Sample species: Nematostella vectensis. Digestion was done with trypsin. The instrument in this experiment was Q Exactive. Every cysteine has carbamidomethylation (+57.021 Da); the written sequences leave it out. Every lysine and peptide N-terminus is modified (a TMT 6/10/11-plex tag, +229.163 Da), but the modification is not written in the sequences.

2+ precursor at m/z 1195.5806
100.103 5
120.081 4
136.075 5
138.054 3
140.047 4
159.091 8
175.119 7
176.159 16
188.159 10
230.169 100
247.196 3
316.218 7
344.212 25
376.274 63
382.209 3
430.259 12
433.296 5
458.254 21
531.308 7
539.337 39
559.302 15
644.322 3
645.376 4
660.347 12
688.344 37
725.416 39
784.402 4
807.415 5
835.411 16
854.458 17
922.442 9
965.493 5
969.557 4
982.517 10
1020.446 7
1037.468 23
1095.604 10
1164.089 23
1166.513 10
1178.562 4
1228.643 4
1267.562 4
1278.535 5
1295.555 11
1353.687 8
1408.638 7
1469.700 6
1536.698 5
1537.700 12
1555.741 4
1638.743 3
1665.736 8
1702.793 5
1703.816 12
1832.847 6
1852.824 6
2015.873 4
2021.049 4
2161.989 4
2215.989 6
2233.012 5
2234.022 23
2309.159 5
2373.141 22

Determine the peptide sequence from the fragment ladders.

In neutral form, the 2+ precursor at m/z 1195.5806 has a mass of 2389.147 Da.

y series, C-terminal residue first, counted from water plus a proton (19.018):
y1 376.274: +357.256 = K(+229.16)
y2 539.337: +163.063 = Y
y3 725.416: +186.079 = W
y4 854.458: +129.042 = E
y5 982.517: +128.059 = Q
y6 1095.604: +113.087 = L/I
y8 1353.687: +258.083 = a mass that would fit E + E
y10 1555.741: +202.054 = a gap that may be D + S (this step gives no order)
How far from the last y ion to MH+? 834.41 = a gap that this step does not resolve

b ions read from the N-terminal end; the starting point is a proton (1.007):
b1 344.212: +343.205 = N with the terminal +229.16
b2 458.254: +114.042 = N
b3 559.302: +101.048 = T
b4 688.344: +129.042 = E
b5 835.411: +147.067 = F
b6 922.442: +87.031 = S
b7 1037.468: +115.026 = D
b8 1166.513: +129.045 = E
b9 1295.555: +129.042 = E
b10 1408.638: +113.083 = L/I
b11 1536.698: +128.060 = Q
b12 1665.736: +129.038 = E
Last b -> MH+ - H2O (whole peptide): 706.41 = a gap that this step does not resolve

The peptide NNTEFSDEELQEWYK is the match, with a theoretical mass of 2389.148 Da. Caveat: nothing in these steps tells L from I.

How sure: secure, 99%
Annotated peaks: 376.274 is y1 | 539.337 is y2 | 725.416 is y3 | 854.458 is y4 | 982.517 is y5 | 1095.604 is y6 | 1353.687 is y8 | 1555.741 is y10 | 344.212 is b1 | 458.254 is b2 | 559.302 is b3 | 688.344 is b4 | 835.411 is b5 | 922.442 is b6 | 1037.468 is b7 | 1166.513 is b8 | 1295.555 is b9 | 1408.638 is b10 | 1536.698 is b11 | 1665.736 is b12 | 965.493 is y5-NH3 | 1020.446 is b7-NH3 | 1278.535 is b9-NH3 | 316.218 is a1 | 430.259 is a2 | 531.308 is a3 | 660.347 is a4 | 807.415 is a5 | 1267.562 is a9 | 120.081 is imm F | 136.075 is imm Y | 159.091 is imm W | 230.169 is tag ion